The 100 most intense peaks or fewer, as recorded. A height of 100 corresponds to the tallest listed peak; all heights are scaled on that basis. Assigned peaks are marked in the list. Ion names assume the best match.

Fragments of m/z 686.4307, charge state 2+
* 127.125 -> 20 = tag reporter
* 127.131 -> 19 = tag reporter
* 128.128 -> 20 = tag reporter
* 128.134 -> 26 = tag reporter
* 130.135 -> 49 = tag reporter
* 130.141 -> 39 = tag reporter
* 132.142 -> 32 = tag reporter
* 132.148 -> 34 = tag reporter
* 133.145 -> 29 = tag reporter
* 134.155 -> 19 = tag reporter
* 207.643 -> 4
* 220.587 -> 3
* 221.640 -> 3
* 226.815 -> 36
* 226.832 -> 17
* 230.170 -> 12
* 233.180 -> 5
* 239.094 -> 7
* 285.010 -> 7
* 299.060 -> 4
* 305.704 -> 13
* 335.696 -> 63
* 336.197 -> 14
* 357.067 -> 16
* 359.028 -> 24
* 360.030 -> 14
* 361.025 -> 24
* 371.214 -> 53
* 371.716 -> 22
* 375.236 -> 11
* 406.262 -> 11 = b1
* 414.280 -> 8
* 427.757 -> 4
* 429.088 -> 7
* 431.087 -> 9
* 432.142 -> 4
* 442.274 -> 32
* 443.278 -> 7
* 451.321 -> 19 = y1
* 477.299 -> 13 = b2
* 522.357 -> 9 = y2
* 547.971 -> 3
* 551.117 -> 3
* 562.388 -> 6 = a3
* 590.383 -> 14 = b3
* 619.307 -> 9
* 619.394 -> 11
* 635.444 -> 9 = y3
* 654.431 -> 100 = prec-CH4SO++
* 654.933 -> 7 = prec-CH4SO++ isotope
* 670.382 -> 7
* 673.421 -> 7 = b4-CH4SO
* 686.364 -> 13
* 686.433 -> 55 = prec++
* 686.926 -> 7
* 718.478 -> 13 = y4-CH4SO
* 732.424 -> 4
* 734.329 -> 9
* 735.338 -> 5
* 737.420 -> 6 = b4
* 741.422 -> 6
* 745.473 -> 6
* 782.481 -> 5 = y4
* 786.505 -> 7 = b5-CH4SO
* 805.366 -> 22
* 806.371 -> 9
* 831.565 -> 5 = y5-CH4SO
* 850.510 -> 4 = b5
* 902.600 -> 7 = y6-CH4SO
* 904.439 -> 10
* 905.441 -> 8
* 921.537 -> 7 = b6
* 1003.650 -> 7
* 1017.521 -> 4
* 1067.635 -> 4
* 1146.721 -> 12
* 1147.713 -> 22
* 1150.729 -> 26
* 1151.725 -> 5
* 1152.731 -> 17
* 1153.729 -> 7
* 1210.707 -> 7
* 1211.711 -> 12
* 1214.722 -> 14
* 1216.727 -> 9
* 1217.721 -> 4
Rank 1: (tmtpro)-TALM(ox)LAK(tmtpro), 0.90
Modifications: a TMTpro tag on the N-terminus, oxidation on M4 and a TMTpro tag on K7
Theoretical neutral mass: 1370.8453 Da
Error: +1.2 ppm
Intensity explained: 46%
Bonds covered: 6 of 6
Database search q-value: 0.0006
Order not shown by the fragments: none

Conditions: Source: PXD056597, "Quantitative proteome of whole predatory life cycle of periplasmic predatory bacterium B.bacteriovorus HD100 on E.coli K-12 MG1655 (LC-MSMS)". The biological source of the sample is Bdellovibrio bacteriovorus HD100. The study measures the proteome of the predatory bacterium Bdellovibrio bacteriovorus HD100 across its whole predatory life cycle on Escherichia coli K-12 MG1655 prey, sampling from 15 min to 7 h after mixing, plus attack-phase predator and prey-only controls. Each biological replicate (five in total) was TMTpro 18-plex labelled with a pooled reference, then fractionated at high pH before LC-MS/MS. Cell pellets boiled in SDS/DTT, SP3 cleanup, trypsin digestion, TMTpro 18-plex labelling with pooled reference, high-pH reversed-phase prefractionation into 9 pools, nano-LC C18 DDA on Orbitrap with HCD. Experimental condition: strain: HD100 and K-12 MG1655; material: cell pellet; genotype: wild type; medium: Ca/HEPES buffer. The peptides come from proteins digested with trypsin. The mass spectrometer was Orbitrap Fusion Lumos.